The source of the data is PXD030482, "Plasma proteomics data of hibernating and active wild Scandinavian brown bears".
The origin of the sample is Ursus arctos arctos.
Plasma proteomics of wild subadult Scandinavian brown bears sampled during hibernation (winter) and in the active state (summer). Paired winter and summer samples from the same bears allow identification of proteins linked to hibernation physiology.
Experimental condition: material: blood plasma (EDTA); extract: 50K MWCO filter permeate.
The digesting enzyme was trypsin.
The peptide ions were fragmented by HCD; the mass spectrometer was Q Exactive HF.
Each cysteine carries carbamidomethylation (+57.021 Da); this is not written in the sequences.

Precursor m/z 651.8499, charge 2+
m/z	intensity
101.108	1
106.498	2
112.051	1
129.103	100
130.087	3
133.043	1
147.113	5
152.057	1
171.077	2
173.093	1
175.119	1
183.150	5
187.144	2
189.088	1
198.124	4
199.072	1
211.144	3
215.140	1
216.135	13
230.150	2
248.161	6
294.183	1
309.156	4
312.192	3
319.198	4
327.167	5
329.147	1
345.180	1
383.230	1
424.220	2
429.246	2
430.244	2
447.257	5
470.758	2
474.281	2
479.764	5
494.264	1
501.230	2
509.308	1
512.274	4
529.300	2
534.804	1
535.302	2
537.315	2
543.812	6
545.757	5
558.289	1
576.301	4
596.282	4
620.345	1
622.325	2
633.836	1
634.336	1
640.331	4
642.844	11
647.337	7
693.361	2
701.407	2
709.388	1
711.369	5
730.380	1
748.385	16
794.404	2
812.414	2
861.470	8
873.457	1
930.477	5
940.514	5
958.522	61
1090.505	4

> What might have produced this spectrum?
ESKPLTAEQATK
Estimated confidence: very strong, 99%

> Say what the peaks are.
129.10 y1-H2O | 958.52 y9 | 748.39 y7 | 216.14 internal-SK | 642.84 parent-H2O(2+) | 861.47 y8 | 647.34 y6 | 248.16 y2 | 543.81 y10(2+) | 479.76 y9(2+) | 447.26 y4 | 940.51 y9-H2O | 327.17 b3-H2O | 183.15 internal-PL-CO | 147.11 y1 | 640.33 internal-PLTAEQ | 198.12 internal-SK-H2O | 576.30 y5 | 512.27 internal-PLTAE | 319.20 y3 | 211.14 internal-PL | 312.19 internal-PLT | 130.09 y1-NH3 | 187.14 internal-LT-CO | 470.76 y9-H2O(2+) | 535.30 y10-NH3(2+) | 424.22 b4-H2O | 429.25 y4-H2O | 230.15 y2-H2O | 383.23 internal-PLTA | 189.09 a2 | 199.07 b2-H2O | 345.18 b3 | 730.38 y7-H2O | 294.18 internal-PLT-H2O | 534.80 y10-H2O(2+) | 558.29 y5-H2O | 215.14 internal-LT | 173.09 internal-TA | 709.39 b7-H2O | 329.15 internal-AEQ | 101.11 K immonium

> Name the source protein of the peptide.
Fibronectin (FN1, A0A452SIQ8, Ursus americanus), residues 985 to 996; the same sequence is also encoded elsewhere (other genes: 1).